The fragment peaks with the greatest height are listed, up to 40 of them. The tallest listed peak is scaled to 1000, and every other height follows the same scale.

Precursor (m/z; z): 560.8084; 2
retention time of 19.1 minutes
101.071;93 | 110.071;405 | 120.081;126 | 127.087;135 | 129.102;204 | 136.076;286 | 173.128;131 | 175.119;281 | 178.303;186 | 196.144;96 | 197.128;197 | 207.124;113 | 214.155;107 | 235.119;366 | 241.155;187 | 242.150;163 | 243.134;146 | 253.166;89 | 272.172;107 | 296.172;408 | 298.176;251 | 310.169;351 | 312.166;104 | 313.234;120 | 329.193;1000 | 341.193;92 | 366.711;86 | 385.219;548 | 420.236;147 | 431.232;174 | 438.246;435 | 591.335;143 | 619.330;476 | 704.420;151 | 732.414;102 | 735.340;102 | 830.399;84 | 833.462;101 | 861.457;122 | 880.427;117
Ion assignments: 385.219 [b3 +IRD], 619.330 [b5 +PH], 310.169 [b5++], 732.414 [b6 +L], 366.711 [b6++], 861.457 [b7 +E], 431.232 [b7++], 242.150 [y2-H2O], 243.134 [y2-NH3], 253.166 [b2-NH3], 591.335 [a5], 704.420 [a6], 833.462 [a7], 101.071 [immonium Q], 110.071 [immonium H]
Match: IRDPHLEQL (prob. 95%)
Modified residues: none | Chemical formula: C49H81N15O15 | Calculated mass: 1119.6037 Da | Error: -1.3 ppm | Matched intensity: 37% | Cleavages seen: 4 of 8 | Cleavage: one end was not made by the enzyme | Residues the ladder does not order: I1-D3, P4-H5, Q8-L9

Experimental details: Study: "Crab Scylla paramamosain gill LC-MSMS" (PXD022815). The sample was obtained from Scylla paramamosain. Gill proteins extracted with 8 M urea and sonication, cleaned up, separated by SDS-PAGE in five fractions, in-gel trypsin digestion, fractions pooled; C18 nanoLC with 194 min gradient on Orbitrap Fusion Lumos, DDA HCD; MaxQuant LFQ. The protease here was trypsin. Recorded with HCD fragmentation (instrument: Orbitrap Fusion Lumos).